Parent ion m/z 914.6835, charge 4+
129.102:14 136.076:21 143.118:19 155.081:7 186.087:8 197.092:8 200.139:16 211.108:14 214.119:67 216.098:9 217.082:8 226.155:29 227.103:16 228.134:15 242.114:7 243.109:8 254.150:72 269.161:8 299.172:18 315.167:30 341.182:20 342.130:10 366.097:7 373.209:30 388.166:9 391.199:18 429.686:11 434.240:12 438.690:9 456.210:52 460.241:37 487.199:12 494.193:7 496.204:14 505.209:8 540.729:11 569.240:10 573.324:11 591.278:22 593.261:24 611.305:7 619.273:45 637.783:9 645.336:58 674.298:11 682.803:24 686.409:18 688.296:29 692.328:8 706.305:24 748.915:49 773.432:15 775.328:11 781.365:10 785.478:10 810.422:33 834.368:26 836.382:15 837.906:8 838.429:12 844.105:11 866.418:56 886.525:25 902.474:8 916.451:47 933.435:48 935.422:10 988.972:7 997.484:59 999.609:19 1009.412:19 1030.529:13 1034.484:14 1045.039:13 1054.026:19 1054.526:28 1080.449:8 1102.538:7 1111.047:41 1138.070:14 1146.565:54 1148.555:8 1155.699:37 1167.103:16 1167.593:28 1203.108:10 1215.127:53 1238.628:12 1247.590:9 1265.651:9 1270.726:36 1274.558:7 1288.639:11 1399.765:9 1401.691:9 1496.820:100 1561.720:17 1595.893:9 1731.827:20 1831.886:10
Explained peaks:
- y3 +WTK, 434.240
- y5 +PN, 645.336
- y6 +K, 773.432
- y7 +E, 902.474
- y8 +Q, 1030.529
- y9 +H, 1167.593
- y10 +A, 1238.628
- y11 +Y, 1401.691
- y12 +C(cam), 1561.720
- y12^2+, 781.365
- y13^2+ +L, 837.906
- y14 +G, 1731.827
- y14^2+, 866.418
- y16^2+ +YV, 997.484
- y17^2+ +L, 1054.026
- y18^2+ +N, 1111.047
- y19^2+ +A, 1146.565
- y20^2+ +L, 1203.108
- y22^2+ +GN, 1288.639
- b2 +(+26)-VQ, 254.150
- b3 +S, 341.182
- b4 +D, 456.210
- b5 +Y, 619.273
- b6 +S, 706.305
- b9 +STD, 1009.412
- b10 +A, 1080.449
- y1-18, 129.102
- y10-17^2+, 611.305
- y16-17^2+, 988.972
- y18-17^2+, 1102.538
- b6-18, 688.296
- b7-18, 775.328
- a2, 226.155
- a5, 591.278
- internal AN, 186.087
- internal NL-28, 200.139
- internal QS, 216.098
- internal TD, 217.082
- internal NL, 228.134
- internal AGN, 243.109
- internal NLA, 299.172
- internal NLY, 391.199
- imm. Y, 136.076
- y17^2+ isotope, 1054.526
Top hit: (+26)-VQSDYSSTDAGNLANLYVGLC(cam)YAHQEKPNWTK (0.75)
Measured neutral mass: 3654.705 Da

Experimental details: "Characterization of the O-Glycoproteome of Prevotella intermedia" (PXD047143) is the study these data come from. The origin of the sample is Prevotella intermedia ATCC 25611 = DSM 20706. Sample details: strain: ATCC 25611. Proteins were cut into peptides with trypsin. Analysis was carried out on Orbitrap Fusion Lumos.